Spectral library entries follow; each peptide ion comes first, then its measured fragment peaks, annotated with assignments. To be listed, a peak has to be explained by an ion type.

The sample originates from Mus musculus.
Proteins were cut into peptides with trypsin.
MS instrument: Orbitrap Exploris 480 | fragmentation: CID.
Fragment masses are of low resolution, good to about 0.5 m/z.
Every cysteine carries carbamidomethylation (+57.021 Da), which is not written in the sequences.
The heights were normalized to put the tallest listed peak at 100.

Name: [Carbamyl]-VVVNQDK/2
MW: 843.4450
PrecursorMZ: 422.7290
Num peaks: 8
143.0 37 b1
242.0 63 b2
341.1 48 b3
414.1 62 precursor-18^2+
504.2 67 y4
603.3 100 y5
604.4 35 y5 M+1
702.4 87 y6
Confidence: 85%